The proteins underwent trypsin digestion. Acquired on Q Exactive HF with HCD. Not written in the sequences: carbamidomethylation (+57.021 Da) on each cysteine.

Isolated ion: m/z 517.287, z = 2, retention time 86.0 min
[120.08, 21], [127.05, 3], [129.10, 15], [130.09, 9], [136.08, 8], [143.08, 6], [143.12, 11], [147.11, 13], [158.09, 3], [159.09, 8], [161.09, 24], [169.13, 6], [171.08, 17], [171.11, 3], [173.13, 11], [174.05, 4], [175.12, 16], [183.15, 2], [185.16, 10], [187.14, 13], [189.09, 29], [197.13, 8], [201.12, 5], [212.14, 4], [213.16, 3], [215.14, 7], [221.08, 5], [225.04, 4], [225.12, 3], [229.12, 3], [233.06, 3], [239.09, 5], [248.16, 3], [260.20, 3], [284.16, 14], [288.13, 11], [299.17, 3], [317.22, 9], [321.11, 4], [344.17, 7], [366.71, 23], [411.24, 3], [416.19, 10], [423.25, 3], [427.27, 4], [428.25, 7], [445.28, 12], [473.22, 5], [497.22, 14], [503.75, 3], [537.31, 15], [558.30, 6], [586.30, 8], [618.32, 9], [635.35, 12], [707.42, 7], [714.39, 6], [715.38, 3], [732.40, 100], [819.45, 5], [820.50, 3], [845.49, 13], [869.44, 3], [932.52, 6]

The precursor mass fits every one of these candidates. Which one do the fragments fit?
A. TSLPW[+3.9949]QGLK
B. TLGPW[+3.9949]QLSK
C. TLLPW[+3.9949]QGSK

Select A (TSLPW[+3.9949]QGLK).

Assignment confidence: 0.90
Annotation:
129.10: y1-H2O
130.09: y1-NH3
143.12: internal-GL-CO
147.11: y1
159.09: immonium W
161.09: a2
171.08: b2-H2O
171.11: internal-GL
173.13: internal-SL-CO
189.09: b2
201.12: internal-SL
260.20: y2
284.16: b3-H2O
288.13: internal-PW[+3.9949]
299.17: internal-QGL
317.22: y3
366.71: y6^2
416.19: internal-PW[+3.9949]Q
423.25: y7^2
427.27: y4-H2O
428.25: y4-NH3
445.28: y4
473.22: internal-PW[+3.9949]QG
586.30: internal-PW[+3.9949]QGL
618.32: y5-NH3
635.35: y5
715.38: y6-NH3
732.40: y6
845.49: y7
932.52: y8